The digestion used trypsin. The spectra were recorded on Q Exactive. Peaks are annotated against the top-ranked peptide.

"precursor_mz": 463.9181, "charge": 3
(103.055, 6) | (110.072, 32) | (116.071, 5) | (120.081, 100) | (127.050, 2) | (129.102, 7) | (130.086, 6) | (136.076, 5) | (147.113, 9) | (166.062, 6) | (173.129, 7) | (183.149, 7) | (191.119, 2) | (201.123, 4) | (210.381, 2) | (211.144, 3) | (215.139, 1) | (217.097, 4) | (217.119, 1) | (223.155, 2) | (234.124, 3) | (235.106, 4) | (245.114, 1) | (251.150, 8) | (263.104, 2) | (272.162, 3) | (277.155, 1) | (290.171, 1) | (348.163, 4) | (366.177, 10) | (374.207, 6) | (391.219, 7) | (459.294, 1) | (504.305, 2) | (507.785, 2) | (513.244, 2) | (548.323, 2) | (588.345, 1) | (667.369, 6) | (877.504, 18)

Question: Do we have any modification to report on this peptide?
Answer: Yes, the peptide bears methylation on E10.

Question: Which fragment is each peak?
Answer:
immonium H	110.072
immonium F	120.081
y1-18	129.102
y1-17	130.086
immonium Y	136.076
y1	147.113
int PI-28	183.149
int PI	211.144
int IT	215.139
int TE(me)-28	217.119
int IH-28	223.155
a2	235.106
int TE(me)	245.114
int IH	251.150
b2	263.104
y2-18	272.162
int IY	277.155
y2	290.171
int DIH	366.177
int PIY	374.207
y3	391.219
y4	504.305
y8^2	507.785
b4	513.244
y5	667.369
y7	877.504

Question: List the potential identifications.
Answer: FDIHPIYITE(me)K
Probability correct: 90%

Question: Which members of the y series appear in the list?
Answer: y1, y2, y3, y4, y5, y7 and y8.

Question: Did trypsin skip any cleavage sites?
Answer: No, none.

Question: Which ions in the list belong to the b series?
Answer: b2 and b4.

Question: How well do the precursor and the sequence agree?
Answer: The computed m/z is 463.9186; the error is therefore -1.1 ppm.